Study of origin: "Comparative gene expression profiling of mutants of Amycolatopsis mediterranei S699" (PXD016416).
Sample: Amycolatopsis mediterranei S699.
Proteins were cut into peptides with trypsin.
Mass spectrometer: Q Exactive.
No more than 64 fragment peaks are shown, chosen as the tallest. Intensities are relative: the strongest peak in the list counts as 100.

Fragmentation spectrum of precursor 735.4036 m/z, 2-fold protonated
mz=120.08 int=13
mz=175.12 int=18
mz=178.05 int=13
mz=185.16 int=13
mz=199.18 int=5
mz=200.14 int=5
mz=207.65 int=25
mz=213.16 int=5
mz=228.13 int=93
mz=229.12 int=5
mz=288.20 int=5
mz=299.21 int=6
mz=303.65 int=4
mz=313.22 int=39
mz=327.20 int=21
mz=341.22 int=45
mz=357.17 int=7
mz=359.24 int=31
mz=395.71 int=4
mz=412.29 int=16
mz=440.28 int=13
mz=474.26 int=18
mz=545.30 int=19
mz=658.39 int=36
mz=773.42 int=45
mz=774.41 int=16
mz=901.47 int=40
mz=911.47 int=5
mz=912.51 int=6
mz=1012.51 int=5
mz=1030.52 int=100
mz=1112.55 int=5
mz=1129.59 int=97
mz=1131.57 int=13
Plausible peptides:
1. GGLIVEQDLADALR (high, 99%)
Mods: none
Chemical formula: C63H108N18O22
Monoisotopic mass: 1468.7886 Da
Backbone bonds with an ion: 11 of 13
Measured neutral mass: 1468.793 Da
Stretches of unproven order: G1-L3
Matched peaks:
* 1030.52 = y9
* 1129.59 = y10
* 228.13 = b3
* 341.22 = b4
* 773.42 = y7
* 901.47 = y8
* 313.22 = a4
* 658.39 = y6
* 359.24 = y3
* 545.30 = y5
* 474.26 = y4
* 175.12 = y1
* 412.29 = a5
* 185.16 = internal IV-28
* 440.28 = b5
* 357.17 = internal VEQ
* 1012.51 = y9-18
* 288.20 = y2
* 213.16 = internal IV
* 200.14 = a3
* 229.12 = internal VE